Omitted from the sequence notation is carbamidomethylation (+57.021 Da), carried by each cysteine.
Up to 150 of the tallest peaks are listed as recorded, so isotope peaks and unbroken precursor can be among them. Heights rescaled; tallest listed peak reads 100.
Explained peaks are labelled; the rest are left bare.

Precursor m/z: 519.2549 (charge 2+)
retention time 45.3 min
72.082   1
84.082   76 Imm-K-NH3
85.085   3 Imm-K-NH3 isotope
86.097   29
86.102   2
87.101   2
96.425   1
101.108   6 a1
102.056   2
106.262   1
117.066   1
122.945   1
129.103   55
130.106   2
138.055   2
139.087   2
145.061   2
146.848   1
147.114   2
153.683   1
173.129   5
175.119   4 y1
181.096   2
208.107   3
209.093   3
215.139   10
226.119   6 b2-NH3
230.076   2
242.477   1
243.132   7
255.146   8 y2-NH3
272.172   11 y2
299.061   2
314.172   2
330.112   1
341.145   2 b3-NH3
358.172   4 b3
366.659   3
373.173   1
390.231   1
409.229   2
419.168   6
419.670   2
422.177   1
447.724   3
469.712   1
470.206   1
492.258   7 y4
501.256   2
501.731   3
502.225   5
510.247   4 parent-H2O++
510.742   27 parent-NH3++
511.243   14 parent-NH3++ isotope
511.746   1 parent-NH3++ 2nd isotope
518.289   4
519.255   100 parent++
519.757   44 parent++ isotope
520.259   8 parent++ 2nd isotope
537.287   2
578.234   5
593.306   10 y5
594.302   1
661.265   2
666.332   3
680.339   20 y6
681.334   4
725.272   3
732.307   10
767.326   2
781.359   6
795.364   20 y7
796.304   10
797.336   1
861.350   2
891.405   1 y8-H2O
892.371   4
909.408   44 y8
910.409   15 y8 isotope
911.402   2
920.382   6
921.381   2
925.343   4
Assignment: KNDSTGYPR (almost certain)
PTMs: none; Chemical formula: C43H68N14O16; Matched intensity: 64%; Bonds covered: 7 of 8; Source protein: m7GpppN-mRNA hydrolase (DCP2, P53550); Position in protein: 833-841; Observed mass: 1036.495 Da

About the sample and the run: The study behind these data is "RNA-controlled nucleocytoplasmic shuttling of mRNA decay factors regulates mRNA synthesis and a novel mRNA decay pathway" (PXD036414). The sample under study is from Saccharomyces cerevisiae. For digestion, trypsin was used. Instrument = Q Exactive; fragmentation = HCD.